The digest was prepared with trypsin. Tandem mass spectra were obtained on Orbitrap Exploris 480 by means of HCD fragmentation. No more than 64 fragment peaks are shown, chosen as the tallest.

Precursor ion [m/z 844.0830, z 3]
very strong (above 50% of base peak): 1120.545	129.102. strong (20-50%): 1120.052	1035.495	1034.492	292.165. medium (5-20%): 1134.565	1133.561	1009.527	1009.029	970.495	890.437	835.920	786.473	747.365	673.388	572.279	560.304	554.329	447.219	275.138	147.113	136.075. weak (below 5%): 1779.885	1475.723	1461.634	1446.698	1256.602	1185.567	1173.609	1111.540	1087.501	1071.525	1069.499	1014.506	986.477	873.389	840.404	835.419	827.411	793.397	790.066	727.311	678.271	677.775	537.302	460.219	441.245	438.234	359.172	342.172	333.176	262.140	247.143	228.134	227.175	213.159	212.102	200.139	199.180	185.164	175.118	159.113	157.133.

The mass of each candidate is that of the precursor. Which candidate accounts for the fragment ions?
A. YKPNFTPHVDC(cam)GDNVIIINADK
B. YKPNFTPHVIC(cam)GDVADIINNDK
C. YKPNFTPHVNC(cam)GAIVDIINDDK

YKPNFTPHVDC(cam)GDNVIIINADK, choice A.

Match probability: 99%
Ions assigned:
y1-18: 129.102
y20(2+) isotope: 1120.545
y20(2+): 1120.052
b2: 292.165
y7: 786.473
y6: 673.388
imm Y: 136.075
y16(2+): 890.437
y5: 560.304
y4: 447.219
y1: 147.113
b2-17: 275.138
y20-17(2+): 1111.540
y13: 1446.698
int(PNFT): 460.219
y3: 333.176
y16: 1779.885
y2: 262.140
y19(2+): 1071.525
y18(2+): 1014.506
int(PNF): 359.172